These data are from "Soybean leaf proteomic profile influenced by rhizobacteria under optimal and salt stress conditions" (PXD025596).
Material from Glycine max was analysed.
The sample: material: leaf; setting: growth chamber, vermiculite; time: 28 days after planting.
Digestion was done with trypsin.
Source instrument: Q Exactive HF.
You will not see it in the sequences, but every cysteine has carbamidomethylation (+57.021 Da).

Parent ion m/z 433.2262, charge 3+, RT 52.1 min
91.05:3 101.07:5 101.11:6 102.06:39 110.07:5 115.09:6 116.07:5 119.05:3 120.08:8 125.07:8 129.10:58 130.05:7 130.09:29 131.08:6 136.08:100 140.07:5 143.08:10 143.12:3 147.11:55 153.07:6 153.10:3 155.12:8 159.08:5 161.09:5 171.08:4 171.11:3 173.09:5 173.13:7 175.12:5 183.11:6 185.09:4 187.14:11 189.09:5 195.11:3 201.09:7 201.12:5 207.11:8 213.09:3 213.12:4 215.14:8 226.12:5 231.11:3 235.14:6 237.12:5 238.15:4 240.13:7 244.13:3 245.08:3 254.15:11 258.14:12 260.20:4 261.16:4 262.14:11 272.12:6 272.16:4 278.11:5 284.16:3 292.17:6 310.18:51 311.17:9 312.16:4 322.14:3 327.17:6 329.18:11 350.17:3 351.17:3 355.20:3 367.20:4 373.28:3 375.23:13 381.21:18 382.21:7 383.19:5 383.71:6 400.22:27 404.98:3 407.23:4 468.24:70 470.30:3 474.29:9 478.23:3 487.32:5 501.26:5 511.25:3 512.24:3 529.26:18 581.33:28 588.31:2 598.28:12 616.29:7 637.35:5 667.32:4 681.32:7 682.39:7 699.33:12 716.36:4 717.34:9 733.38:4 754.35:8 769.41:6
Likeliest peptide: KEAAESTLSAYK
Confidence: secure, 99%
PTMs: none | Monoisotopic mass: 1296.6561 Da | Precursor error: +0.5 ppm | Matched intensity: 73% | Cleavages seen: 10 of 11 | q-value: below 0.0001 | Precursor neutral mass: 1296.657 Da | Order not fixed by the main ion series: K1-E2
Fragment annotation: 136.08 -> immonium Y, 468.24 -> y4, 129.10 -> y1-18, 147.11 -> y1, 310.18 -> y2, 102.06 -> immonium E, 130.09 -> y1-17, 581.33 -> y5, 400.22 -> b4, 381.21 -> y3, 529.26 -> b5, 699.33 -> b7-18, 598.28 -> b6-18, 258.14 -> b2, 187.14 -> internal TL-28, 329.18 -> b3, 254.15 -> internal LSA-18, 143.08 -> internal AA, 311.17 -> b3-18, 717.34 -> b7, 215.14 -> internal TL, 201.09 -> internal EA, 240.13 -> b2-18, 382.21 -> b4-18, 173.13 -> internal LS-28, 616.29 -> b6, 272.12 -> internal EAA, 131.08 -> internal SA-28, 292.17 -> y2-18, 183.11 -> internal LS-18, 115.09 -> internal AA-28, 101.11 -> a1, 769.41 -> y7, 159.08 -> internal SA, 201.12 -> internal LS, 383.19 -> b4-17, 161.09 -> internal ST-28, 189.09 -> internal ST, 173.09 -> internal EA-28, 501.26 -> a5, 272.16 -> internal LSA, 312.16 -> b3-17, 171.08 -> internal ST-18, 511.25 -> b5-18, 350.17 -> b7-18^2, 322.14 -> internal SAY